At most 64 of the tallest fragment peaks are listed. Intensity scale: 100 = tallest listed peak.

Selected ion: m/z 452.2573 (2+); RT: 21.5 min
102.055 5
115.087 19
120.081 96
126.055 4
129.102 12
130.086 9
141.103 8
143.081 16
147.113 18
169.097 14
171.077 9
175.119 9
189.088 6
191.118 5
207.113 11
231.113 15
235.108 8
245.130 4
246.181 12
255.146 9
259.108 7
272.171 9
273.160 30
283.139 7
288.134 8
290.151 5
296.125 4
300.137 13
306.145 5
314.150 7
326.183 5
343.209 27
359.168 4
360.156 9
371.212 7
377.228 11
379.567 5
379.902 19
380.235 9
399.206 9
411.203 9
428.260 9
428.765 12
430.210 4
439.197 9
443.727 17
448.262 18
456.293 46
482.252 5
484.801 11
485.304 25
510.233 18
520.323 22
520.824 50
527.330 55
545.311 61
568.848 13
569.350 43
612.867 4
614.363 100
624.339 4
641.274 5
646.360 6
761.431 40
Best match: AAFSAIAPR
Confidence in the match: near certain, 99%
Mods: none
Molecular formula: C41H66N12O11
Share of listed intensity explained: 46%
Bond coverage: 7 of 8
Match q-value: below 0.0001
Protein's organism: Akkermansia muciniphila
Precursor neutral mass: 902.500 Da
Peak identities: 115.09: a2, 120.08: immonium F, 141.10: internal-AP-CO, 143.08: b2, 169.10: internal-AP, 175.12: y1, 207.11: internal-FS-CO, 235.11: internal-FS, 255.15: y2-NH3, 272.17: y2, 288.13: internal-AFS-H2O, 290.15: b3, 306.15: internal-AFS, 326.18: y3-NH3, 343.21: y3, 359.17: b4-H2O, 430.21: b5-H2O, 456.29: y4, 527.33: y5, 614.36: y6, 761.43: y7

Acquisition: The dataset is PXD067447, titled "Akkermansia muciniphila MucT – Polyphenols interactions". The biological source of the sample is Akkermansia muciniphila ATCC BAA-835. Sample details: strain: MucT (ATCC BAA-835); material: cells; medium: basal medium; treatment: vehicle control; time: 21 h. The enzyme used for digestion was trypsin. Precursors were fragmented using HCD; instrument: Orbitrap Exploris 480.